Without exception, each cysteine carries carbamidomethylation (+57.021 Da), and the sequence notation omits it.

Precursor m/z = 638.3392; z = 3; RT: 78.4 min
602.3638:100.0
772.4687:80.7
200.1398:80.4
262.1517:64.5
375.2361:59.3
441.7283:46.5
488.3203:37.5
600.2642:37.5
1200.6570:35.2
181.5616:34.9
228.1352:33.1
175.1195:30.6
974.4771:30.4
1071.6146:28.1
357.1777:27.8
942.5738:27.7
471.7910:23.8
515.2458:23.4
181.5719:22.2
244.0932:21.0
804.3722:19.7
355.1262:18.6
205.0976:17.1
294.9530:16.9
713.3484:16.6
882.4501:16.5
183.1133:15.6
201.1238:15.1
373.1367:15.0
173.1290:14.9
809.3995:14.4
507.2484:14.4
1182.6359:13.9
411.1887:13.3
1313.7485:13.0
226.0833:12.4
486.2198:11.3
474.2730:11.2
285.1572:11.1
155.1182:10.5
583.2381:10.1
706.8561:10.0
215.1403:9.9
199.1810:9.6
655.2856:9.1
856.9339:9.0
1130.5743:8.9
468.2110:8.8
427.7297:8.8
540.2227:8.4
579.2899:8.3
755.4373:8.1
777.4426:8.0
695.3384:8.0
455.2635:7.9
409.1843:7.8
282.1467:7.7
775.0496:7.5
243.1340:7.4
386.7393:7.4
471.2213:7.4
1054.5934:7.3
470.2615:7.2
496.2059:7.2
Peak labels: 175.12 (y1 +R) | 262.15 (y2 +S) | 375.24 (y3 +I) | 488.32 (y4 +L) | 602.36 (y5 +N) | 772.47 (y6 +K[+42.0106]) | 386.74 (y6++) | 942.57 (y7 +K[+42.0106]) | 471.79 (y7++) | 1071.61 (y8 +E) | 1200.66 (y9 +E) | 1313.75 (y10 +I) | 228.14 (b2 +NL) | 357.18 (b3 +E) | 471.22 (b4 +N) | 600.26 (b5 +E) | 713.35 (b6 +I) | 755.44 (y6-NH3) | 1054.59 (y8-NH3) | 583.24 (b5-NH3) | 695.34 (b6-H2O) | 200.14 (a2) | 173.13 (IS-CO internal) | 183.11 (IS-H2O internal) | 201.12 (IS internal) | 215.14 (LE-CO internal) | 226.08 (EN-H2O internal) | 243.13 (LE internal) | 244.09 (EN internal) | 285.16 (K[+42.0106]N internal) | 355.13 (ENE-H2O internal) | 373.14 (ENE internal) | 455.26 (K[+42.0106]K[+42.0106]N internal) | 470.26 (EK[+42.0106]K[+42.0106] internal) | 486.22 (LENE internal)
Proposed peptide: NLENEIEEK[+42.0106]K[+42.0106]NLISR (90%)
Modified residues: acetylation on K9 and acetylation on K10
Matched intensity: 68%
Bond coverage: 13 of 14
Protein's organism: Saccharomyces cerevisiae
Measured neutral mass: 1911.996 Da
Residues whose order the peaks leave open: N1-L2

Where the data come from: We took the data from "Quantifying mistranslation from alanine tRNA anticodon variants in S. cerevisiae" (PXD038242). Species of origin: Saccharomyces cerevisiae. Sample details: material: cells; medium: medium lacking leucine and uracil. For digestion, trypsin was used. Instrument: Orbitrap Eclipse (fragmentation by HCD).